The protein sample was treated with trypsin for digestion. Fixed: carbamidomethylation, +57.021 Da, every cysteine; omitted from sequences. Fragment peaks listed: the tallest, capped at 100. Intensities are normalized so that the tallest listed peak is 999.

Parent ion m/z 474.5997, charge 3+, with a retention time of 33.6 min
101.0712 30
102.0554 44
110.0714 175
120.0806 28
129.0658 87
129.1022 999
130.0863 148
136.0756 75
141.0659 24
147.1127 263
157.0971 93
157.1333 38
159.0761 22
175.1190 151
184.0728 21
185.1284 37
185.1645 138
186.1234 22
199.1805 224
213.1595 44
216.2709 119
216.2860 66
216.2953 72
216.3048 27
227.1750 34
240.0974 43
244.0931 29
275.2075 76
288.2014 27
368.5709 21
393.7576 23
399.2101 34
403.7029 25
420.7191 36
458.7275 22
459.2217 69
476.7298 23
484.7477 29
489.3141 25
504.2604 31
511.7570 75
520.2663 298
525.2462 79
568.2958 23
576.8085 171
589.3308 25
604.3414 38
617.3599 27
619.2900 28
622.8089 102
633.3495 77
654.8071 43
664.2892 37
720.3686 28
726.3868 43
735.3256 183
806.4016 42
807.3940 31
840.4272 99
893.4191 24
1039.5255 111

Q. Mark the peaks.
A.
147.11 → y1
275.21 → y2
589.33 → y5
726.39 → y6
840.43 → y7
420.72 → y7(2+)
484.75 → y8(2+)
1039.53 → y9
520.27 → y9(2+)
576.81 → y10(2+)
633.35 → y11(2+)
157.10 → b2
130.09 → y1-NH3
511.76 → y9-NH3(2+)
568.30 → y10-NH3(2+)
129.10 → a2
157.13 → IA-CO internal
185.13 → IA internal
185.16 → VI-CO internal
199.18 → II-CO internal
213.16 → VI internal
227.18 → II internal
244.09 → NE internal
101.07 → imm. Q
102.06 → imm. E
110.07 → imm. H

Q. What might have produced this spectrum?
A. GVIIAQNHNEAKK
Match confidence: very strong, 99%